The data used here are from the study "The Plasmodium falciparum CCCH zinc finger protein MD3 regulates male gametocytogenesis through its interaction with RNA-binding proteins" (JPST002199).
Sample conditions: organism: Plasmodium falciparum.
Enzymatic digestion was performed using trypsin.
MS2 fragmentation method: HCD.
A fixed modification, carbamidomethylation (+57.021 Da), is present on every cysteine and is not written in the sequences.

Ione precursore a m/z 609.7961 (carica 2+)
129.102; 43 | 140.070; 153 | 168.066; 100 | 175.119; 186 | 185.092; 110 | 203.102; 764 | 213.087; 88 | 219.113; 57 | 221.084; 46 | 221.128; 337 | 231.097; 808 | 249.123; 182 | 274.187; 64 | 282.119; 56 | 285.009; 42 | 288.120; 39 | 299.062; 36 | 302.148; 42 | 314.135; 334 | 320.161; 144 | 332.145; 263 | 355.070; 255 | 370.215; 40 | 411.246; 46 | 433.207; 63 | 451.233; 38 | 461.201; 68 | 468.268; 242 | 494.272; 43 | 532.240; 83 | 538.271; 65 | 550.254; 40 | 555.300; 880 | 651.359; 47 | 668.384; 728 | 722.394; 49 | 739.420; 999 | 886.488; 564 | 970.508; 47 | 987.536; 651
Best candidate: ETNELEELNK [possible]
Marked peaks:
129.102,y1-H2O
203.102,a2
213.087,b2-H2O
231.097,b2